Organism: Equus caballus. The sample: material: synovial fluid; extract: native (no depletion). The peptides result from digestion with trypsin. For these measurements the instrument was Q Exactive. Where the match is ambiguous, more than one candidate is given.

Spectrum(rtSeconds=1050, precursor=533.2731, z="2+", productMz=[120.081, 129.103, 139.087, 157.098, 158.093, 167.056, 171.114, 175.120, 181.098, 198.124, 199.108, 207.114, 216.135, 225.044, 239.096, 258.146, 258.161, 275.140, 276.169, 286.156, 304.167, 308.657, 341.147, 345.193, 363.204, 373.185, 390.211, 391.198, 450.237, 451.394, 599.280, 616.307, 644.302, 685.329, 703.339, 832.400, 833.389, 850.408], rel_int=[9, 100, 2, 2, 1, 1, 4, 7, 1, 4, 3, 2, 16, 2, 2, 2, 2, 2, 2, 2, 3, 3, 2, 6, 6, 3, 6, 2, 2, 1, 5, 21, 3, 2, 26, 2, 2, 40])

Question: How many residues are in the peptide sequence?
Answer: The peptide is 9 residues long.

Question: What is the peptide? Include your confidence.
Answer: SKFSPENTR, firm

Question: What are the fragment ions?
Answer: 850.408: y7, 703.339: y6, 616.307: y5, 216.135: b2, 120.081: imm F, 175.120: y1, 390.211: y3, 363.204: b3, 345.193: b3-H2O, 599.280: y5-NH3, 198.124: b2-H2O, 199.108: b2-NH3, 373.185: y3-NH3, 308.657: y5 2+, 832.400: y7-H2O, 833.389: y7-NH3, 276.169: y2, 450.237: b4, 685.329: y6-H2O, 341.147: int(PEN), 158.093: y1-NH3

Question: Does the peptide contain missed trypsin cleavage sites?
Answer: The peptide has 1, after K2.

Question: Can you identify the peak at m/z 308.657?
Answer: For m/z 308.657, the assignment is y5 2+: the last 5 residues (PENTR), charge 2+.